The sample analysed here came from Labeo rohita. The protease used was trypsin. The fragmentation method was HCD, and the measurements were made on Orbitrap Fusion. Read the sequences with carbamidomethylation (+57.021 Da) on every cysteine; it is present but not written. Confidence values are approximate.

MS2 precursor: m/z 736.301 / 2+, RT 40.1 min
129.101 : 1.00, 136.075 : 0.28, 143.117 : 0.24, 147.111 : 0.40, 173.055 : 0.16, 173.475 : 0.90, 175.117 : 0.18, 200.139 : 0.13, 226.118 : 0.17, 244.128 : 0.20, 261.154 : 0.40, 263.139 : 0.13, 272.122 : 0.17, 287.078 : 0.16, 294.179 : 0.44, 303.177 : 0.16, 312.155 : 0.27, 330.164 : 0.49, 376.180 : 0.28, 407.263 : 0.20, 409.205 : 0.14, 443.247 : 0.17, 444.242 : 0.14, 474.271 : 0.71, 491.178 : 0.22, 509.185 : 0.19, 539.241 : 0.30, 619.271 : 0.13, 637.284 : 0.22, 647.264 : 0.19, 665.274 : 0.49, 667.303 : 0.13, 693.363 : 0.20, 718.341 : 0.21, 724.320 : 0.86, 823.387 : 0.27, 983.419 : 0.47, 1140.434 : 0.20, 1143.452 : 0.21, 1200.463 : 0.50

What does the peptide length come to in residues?
Its length is 13 residues.

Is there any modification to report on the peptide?
No, there is none to report.

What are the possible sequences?
#1 DGVGCCVGQYDNK	firm, 99%

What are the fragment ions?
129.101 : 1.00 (y1-H2O+), 136.075 : 0.28 (imm(Y)), 143.117 : 0.24 (n/a), 147.111 : 0.40 (y1+), 173.055 : 0.16 (b2+), 173.475 : 0.90 (n/a), 175.117 : 0.18 (n/a), 200.139 : 0.13 (n/a), 226.118 : 0.17 (n/a), 244.128 : 0.20 (a3+), 261.154 : 0.40 (y2+), 263.139 : 0.13 (n/a), 272.122 : 0.17 (b3+), 287.078 : 0.16 (n/a), 294.179 : 0.44 (n/a), 303.177 : 0.16 (n/a), 312.155 : 0.27 (n/a), 330.164 : 0.49 (n/a), 376.180 : 0.28 (y3+), 407.263 : 0.20 (n/a), 409.205 : 0.14 (n/a), 443.247 : 0.17 (n/a), 444.242 : 0.14 (n/a), 474.271 : 0.71 (n/a), 491.178 : 0.22 (n/a), 509.185 : 0.19 (n/a), 539.241 : 0.30 (y4+), 619.271 : 0.13 (n/a), 637.284 : 0.22 (n/a), 647.264 : 0.19 (n/a), 665.274 : 0.49 (n/a), 667.303 : 0.13 (y5+), 693.363 : 0.20 (n/a), 718.341 : 0.21 (n/a), 724.320 : 0.86 (y6+), 823.387 : 0.27 (y7+), 983.419 : 0.47 (y8+), 1140.434 : 0.20 (n/a), 1143.452 : 0.21 (y9+), 1200.463 : 0.50 (y10+)